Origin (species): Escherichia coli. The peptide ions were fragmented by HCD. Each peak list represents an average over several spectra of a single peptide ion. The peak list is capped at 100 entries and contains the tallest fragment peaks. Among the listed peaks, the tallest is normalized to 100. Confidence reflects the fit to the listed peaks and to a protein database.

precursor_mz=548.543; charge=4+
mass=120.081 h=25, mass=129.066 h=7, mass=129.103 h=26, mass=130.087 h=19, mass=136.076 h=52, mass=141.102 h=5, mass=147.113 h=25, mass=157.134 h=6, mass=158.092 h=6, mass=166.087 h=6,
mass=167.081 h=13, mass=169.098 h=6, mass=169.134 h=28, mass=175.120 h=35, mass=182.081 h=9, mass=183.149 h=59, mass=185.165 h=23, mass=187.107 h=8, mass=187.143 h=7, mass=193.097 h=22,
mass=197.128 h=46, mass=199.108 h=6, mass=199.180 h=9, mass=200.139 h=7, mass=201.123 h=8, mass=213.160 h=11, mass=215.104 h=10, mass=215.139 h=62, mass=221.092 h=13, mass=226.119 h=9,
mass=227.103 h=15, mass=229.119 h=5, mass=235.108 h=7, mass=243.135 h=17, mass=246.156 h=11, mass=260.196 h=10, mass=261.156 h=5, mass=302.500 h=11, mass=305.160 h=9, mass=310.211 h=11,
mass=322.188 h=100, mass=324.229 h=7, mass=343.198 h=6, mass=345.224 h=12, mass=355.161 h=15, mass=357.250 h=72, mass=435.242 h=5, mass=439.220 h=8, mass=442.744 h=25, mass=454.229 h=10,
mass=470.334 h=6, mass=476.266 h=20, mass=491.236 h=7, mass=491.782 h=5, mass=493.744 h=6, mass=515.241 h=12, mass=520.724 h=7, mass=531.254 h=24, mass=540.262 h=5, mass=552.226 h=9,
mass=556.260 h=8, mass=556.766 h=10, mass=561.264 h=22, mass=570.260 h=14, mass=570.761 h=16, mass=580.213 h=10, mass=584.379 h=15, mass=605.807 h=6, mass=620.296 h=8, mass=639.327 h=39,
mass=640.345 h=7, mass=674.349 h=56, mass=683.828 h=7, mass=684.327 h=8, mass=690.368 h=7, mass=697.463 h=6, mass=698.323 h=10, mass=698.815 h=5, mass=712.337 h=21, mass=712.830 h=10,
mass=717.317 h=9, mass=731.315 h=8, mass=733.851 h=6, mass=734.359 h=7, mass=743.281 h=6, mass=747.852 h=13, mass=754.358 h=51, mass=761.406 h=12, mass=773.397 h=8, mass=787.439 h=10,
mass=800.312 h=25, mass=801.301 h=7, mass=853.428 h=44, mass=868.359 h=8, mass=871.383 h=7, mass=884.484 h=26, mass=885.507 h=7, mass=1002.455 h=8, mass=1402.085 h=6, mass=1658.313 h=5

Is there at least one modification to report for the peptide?
No reportable modification.

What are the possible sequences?
VPEQYQQEHVQGAINIPLK, probability 99%

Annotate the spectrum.
y1	147.113
y2	260.196
y3	357.250
y4	470.334
y5	584.379
y6	697.463
b2	197.128
b4	454.229
b8	1002.455
b9++	570.260
b11++	683.828
b12++	712.337
b13++	747.852
y1-H2O	129.103
y1-NH3	130.087
a2	169.134
IPL internal	324.229
PEQ internal	355.161
imm(Y)	136.076
b9++ iso1	570.761
b11++ iso1	684.327
b12++ iso1	712.830

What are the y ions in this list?
y1, y2, y3, y4, y5 and y6.

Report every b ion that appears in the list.
b2, b4, b8, b9, b11, b12 and b13.

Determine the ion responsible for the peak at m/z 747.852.
That's b13++ at m/z 747.852, in other words the first 13 residues (VPEQYQQEHVQGA), charge 2+.